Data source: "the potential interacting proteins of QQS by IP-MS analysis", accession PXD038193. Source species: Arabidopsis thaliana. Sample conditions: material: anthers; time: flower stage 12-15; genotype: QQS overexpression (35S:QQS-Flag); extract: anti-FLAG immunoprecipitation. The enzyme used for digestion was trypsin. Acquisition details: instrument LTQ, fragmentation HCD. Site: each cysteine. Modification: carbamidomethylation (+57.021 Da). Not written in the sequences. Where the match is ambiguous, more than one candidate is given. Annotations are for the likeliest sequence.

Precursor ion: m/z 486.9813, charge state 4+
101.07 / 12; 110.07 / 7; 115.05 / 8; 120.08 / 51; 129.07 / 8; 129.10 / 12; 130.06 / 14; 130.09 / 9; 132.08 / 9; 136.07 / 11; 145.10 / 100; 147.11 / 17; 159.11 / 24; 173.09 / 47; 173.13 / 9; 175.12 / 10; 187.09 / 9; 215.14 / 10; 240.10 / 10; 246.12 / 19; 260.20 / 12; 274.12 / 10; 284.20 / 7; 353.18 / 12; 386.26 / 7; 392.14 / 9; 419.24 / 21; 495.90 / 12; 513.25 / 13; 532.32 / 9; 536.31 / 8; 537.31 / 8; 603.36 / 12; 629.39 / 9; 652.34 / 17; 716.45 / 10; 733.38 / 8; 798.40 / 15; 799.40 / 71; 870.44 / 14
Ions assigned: 147.11 [y(1)+]; 513.25 [y(8)++]; 495.90 [y(12)+++]; 274.12 [b(2)+]; 129.10 [y(1)-H2O+]; 130.09 [y(1)-NH3+]; 246.12 [a(2)+]; 110.07 [imm H]; 120.08 [imm F]; 136.07 [imm Y]
Proposed sequence: SWSVPESFPHVHNYMK
How sure: fairly high
PTMs: none
Calculated mass: 1943.8989 Da
Cleavages seen: 4 of 15
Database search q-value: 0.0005
Measured neutral mass: 1943.896 Da